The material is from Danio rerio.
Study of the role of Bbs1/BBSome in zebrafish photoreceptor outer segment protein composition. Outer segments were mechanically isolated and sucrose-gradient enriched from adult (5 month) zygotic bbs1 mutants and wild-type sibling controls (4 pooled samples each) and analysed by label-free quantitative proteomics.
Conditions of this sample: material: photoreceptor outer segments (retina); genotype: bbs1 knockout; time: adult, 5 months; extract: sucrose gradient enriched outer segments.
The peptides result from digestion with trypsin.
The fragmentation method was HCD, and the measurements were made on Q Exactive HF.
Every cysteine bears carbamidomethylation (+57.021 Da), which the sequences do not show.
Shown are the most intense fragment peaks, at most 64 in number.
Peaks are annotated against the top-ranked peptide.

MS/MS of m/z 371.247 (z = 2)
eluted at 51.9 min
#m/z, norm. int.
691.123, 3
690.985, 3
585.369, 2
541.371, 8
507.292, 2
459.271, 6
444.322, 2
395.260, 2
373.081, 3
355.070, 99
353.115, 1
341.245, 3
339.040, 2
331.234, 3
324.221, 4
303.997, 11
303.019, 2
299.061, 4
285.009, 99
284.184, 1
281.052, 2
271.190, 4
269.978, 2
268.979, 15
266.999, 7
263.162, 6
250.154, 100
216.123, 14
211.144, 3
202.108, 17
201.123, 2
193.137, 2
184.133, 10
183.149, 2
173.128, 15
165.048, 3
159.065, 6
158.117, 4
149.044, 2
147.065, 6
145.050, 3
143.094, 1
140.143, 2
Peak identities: y3 at 331.23 | y4 at 444.32 | y5 at 541.37 | y5(2+) at 271.19 | b2 at 201.12 | a2 at 173.13
Assignment: SIPILAK (85%)
Formula: C35H64N8O9
Calculated mass: 740.4796 Da
Bond coverage: 3 of 6